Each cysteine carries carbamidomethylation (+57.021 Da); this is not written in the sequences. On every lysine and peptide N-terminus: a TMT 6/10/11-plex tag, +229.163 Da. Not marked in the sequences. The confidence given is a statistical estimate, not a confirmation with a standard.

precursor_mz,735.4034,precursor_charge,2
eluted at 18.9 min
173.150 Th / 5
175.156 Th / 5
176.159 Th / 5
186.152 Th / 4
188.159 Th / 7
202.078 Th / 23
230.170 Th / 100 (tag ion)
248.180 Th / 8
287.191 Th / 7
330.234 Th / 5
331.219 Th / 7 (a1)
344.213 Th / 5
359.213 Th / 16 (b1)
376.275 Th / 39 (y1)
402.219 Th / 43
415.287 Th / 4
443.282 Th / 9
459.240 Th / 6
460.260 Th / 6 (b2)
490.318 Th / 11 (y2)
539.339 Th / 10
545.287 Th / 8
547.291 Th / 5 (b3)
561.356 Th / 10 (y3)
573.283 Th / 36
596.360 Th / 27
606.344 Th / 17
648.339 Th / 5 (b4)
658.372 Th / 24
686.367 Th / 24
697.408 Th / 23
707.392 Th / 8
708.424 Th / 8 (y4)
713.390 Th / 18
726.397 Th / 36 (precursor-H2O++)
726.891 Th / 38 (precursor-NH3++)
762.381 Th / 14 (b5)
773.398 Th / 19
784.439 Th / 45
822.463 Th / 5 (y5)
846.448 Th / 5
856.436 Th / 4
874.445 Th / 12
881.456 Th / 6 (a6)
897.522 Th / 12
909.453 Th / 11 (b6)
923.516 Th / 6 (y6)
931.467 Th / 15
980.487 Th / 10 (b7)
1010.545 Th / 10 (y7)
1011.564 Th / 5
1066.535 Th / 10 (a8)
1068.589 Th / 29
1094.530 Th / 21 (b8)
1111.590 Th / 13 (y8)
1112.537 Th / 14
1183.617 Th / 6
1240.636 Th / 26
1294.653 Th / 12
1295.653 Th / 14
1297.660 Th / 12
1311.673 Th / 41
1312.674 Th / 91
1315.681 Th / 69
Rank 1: ETSTNFANK
Confidence in the match: confident
Other contenders: none in contention
Precursor error: -0.3 ppm | Intensity explained: 34% | Bonds covered: 8 of 8 | Precursor neutral mass: 1468.792 Da

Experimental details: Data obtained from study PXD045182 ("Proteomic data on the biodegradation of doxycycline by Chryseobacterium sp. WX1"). Derived from Chryseobacterium sp. P567. Conditions of this sample: strain: WX1; material: cells; time: 24 h; medium: doxycycline degradation medium. Cleaved with trypsin. Spectra from Orbitrap Exploris 480, fragmentation method HCD.